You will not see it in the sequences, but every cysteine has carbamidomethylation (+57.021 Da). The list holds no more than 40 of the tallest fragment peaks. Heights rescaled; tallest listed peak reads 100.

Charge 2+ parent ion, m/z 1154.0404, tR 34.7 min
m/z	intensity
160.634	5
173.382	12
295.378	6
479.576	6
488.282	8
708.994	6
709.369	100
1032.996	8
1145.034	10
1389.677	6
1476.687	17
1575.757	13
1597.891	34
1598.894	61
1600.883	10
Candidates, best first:
1) LMEGATEVSCSEFGHAIAERI: 0.60
2) another sequence or form: 0.40
Precursor neutral mass: 2306.066 Da
Ions assigned: y13 = 1476.687 | y14 = 1575.757 | prec-H2O++ = 1145.034 | y4 = 488.282 | y12 = 1389.677

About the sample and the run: Taxonomy: Ferrimicrobium acidiphilum DSM 19497. Conditions of this sample: strain: DSM 19497; material: cells. The digesting enzyme was trypsin. These are HCD spectra acquired on Orbitrap Fusion.